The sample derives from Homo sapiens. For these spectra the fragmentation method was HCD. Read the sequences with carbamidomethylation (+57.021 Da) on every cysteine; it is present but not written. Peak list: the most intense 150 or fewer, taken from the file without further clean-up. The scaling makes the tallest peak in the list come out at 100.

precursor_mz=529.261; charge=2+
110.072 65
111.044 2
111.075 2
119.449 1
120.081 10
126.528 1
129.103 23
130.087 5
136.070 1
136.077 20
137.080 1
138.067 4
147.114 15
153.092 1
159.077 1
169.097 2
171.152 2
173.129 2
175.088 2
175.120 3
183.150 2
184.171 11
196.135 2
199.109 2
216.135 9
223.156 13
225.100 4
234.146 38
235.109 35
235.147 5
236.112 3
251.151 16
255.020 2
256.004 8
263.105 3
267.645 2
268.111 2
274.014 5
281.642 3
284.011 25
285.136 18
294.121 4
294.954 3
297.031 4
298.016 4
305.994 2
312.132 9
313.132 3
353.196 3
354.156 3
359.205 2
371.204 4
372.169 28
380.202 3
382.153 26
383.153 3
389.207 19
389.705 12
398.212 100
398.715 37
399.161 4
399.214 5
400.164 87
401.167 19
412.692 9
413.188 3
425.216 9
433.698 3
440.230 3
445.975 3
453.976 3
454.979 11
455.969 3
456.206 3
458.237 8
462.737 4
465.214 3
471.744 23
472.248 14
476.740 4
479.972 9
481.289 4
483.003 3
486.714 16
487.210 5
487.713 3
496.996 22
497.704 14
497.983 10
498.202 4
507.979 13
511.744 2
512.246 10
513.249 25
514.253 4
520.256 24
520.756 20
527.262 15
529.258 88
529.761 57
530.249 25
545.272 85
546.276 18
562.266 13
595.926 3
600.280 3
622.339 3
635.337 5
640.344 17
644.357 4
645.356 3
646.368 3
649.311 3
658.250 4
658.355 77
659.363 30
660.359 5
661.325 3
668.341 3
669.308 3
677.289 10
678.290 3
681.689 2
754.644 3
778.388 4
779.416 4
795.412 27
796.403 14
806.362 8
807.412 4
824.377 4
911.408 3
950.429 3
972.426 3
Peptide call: DFHISSHSK (secure, 99%)
Cleavages seen: 8 of 8
Source protein: Centrosomal protein POC5 (POC5, Q8NA72)
Protein positions: 92-100
Protein's organism: Homo sapiens
Interpreted peaks:
- 398.212: y7^2
- 529.258: precursor^2
- 400.164: b3
- 545.272: y5
- 658.355: y6
- 110.072: immonium H
- 529.761: precursor^2 M+1
- 234.146: y2
- 398.715: y7^2 M+1
- 235.109: a2
- 659.363: y6 M+1
- 372.169: a3
- 795.412: y7
- 382.153: b3-H2O
- 513.249: b4
- 520.256: precursor-H2O^2
- 129.103: y1-H2O
- 471.744: y8^2
- 520.756: precursor-H2O^2 M+1
- 401.167: b3 M+1
- 389.207: y7-H2O^2
- 546.276: y5 M+1
- 285.136: int FH
- 640.344: y6-H2O
- 251.151: int HI
- 147.114: y1
- 527.262: y5-H2O
- 472.248: y8^2 M+1
- 223.156: int HI-CO
- 389.705: y7-H2O^2 M+1
- 120.081: immonium F
- 412.692: b7^2
- 216.135: y2-H2O
- 312.132: int SSH
- 425.216: int HISS
- 458.237: y4
- 806.362: b7-H2O
- 130.087: y1-NH3
- 399.214: y7^2 M+2
- 235.147: y2 M+1
- 824.377: b7
- 778.388: y7-NH3
- 514.253: b4 M+1
- 225.100: int SH
- 294.121: int SSH-H2O
- 371.204: y3
- 462.737: y8-H2O^2
- 353.196: y3-H2O
- 669.308: b6-H2O
- 440.230: y4-H2O
- 263.105: b2
- 456.206: b8^2
- 911.408: b8
- 383.153: b3-H2O M+1
- 600.280: b5
- 236.112: a2 M+1
- 111.075: immonium H M+1